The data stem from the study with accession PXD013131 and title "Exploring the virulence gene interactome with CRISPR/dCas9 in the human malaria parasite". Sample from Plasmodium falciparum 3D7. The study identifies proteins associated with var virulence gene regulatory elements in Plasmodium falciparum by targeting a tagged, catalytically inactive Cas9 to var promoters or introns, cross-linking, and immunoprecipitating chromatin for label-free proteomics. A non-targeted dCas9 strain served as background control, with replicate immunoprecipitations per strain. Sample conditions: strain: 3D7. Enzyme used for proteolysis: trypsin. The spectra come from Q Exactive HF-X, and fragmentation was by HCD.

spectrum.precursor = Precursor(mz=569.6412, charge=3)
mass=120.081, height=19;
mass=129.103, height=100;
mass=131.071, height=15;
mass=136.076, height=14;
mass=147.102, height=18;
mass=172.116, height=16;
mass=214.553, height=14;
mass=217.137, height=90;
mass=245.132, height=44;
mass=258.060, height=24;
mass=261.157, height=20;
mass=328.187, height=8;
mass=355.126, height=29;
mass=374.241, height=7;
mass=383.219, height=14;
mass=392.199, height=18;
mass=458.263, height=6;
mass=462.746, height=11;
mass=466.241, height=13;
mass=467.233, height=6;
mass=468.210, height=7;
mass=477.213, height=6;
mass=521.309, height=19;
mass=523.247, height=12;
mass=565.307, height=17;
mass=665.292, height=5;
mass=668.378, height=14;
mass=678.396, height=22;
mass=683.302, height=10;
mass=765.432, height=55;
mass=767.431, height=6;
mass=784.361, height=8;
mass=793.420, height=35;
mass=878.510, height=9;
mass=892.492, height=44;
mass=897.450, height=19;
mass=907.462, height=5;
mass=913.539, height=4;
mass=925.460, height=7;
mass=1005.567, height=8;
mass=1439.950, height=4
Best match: QENLSEKLPFFLNK
Estimated probability: 90%
Modified residues: none | Explained intensity: 43% | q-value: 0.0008 | Measured neutral mass: 1705.902 Da | Residues the ladder does not order: Q1-K7, N13-K14
What each peak is:
| m/z | ion |
|---|---|
| 120.08 | Imm-F |
| 129.10 | y1-18 |
| 261.16 | y2 |
| 355.13 | b3-17 |
| 374.24 | y3 |
| 383.22 | y6^2 |
| 392.20 | internal PFF |
| 458.26 | internal LSEK |
| 462.75 | b8-18^2 |
| 468.21 | b4-17 |
| 521.31 | y4 |
| 668.38 | y5 |
| 683.30 | b6-18 |
| 765.43 | y6 |
| 878.51 | y7 |
| 925.46 | b8-17 |
Looks chimeric with: MLVDLVYQR (2+), giving b2 245.13, y3 466.24, y4 565.31, y5 678.40, y6 793.42, y7 892.49